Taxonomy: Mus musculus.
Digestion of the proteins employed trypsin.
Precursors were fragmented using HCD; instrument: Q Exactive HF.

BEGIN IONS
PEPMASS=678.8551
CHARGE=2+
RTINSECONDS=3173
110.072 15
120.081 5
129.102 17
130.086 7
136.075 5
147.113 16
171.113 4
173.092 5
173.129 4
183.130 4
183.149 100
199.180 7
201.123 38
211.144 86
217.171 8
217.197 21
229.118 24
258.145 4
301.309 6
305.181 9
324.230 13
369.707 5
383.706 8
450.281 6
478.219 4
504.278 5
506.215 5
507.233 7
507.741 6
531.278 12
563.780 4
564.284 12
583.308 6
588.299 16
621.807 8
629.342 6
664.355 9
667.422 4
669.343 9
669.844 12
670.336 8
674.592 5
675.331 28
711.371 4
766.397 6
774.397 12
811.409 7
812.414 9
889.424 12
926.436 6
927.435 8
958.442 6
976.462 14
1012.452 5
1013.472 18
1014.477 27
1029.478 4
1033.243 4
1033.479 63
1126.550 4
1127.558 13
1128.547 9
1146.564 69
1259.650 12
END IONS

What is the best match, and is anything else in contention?
1) PLLGSDVSGPEGTK: very strong

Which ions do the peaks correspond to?
* 129.102 = y1-H2O
* 130.086 = y1-NH3
* 147.113 = y1
* 171.113 = internal LG
* 183.149 = a2
* 211.144 = b2
* 258.145 = internal LGS
* 305.181 = y3
* 324.230 = b3
* 531.278 = y5
* 583.308 = b6
* 588.299 = y6
* 669.844 = precursor-H2O^2
* 670.336 = precursor-NH3^2
* 675.331 = y7
* 774.397 = y8
* 889.424 = y9
* 958.442 = y10-H2O
* 976.462 = y10
* 1033.479 = y11
* 1128.547 = y12-H2O
* 1146.564 = y12
* 1259.650 = y13